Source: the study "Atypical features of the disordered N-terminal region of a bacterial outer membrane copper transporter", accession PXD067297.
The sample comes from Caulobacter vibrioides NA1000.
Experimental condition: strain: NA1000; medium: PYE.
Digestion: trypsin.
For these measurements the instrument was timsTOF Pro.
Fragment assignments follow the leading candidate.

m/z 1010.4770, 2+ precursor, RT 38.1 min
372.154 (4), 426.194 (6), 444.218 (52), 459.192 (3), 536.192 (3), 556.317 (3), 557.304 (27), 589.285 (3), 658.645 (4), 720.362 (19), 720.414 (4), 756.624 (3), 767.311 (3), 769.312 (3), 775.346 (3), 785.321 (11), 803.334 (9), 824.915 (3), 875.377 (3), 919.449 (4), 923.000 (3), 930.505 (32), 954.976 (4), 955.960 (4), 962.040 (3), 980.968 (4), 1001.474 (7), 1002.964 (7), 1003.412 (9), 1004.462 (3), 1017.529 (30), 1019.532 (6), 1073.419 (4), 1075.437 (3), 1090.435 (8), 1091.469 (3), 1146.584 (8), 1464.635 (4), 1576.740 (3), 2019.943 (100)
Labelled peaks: 372.154: b4 | 444.218: y4 | 557.304: y5 | 720.362: y6 | 785.321: b8-H2O | 803.334: b8 | 824.915: y15^2+ | 930.505: y8 | 1001.474: parent-H2O^2+ | 1003.412: b10 | 1017.529: y9 | 1073.419: b11-NH3 | 1090.435: b11 | 1146.584: y10 | 1576.740: b15 | 2019.943: parent
Proposed sequence: ADANGC[Carbamidomethyl]TLAESPIYLPDGR, 0.90
PTMs: carbamidomethylation on C6
Molecular formula: C85H134N24O31S
Precursor mass error: +1.3 ppm
Bond coverage: 8 of 18
Organism: Caulobacter vibrioides